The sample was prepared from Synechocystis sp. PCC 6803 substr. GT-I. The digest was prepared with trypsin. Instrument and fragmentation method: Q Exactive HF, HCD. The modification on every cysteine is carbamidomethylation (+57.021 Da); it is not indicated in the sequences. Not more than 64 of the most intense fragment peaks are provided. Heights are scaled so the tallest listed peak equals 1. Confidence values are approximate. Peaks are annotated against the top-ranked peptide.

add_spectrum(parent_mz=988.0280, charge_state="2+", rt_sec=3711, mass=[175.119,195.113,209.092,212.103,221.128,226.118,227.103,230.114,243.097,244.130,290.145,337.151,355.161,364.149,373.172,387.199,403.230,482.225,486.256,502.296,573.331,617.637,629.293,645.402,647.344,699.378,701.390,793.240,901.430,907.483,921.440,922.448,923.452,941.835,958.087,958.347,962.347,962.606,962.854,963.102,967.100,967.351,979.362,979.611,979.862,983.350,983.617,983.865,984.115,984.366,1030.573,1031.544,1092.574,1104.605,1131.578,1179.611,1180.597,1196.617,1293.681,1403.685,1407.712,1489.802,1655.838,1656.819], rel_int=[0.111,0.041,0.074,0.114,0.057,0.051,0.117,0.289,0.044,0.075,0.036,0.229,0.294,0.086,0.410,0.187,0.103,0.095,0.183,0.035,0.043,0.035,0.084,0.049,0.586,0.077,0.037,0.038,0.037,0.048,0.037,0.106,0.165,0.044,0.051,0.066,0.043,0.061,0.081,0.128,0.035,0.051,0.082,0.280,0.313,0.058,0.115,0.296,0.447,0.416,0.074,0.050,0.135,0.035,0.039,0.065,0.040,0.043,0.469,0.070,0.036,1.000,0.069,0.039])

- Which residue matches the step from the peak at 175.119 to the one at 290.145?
  Observed difference: 115.026. Matching residue: aspartate (D). Residue mass: 115.027.

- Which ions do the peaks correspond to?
  y1+ 175.119, y2+ 290.145, y3+ 387.199, y6+ 699.378, y8+ 901.430, y11+ 1196.617, y12+ 1293.681, y12++ 647.344, y14+ 1489.802, b3+ 373.172, b4+ 486.256, y11-NH3+ 1179.611, b2-H2O+ 227.103, b3-H2O+ 355.161, PP internal 195.113, TQ-H2O internal 212.103, TQ internal 230.114

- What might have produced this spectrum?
  (+42.01)-TTQIPVPPVVSDQALPDR
Probability correct: 0.99

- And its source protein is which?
  GMP synthase [glutamine-hydrolyzing] (guaA, P49057), residues 2 to 19.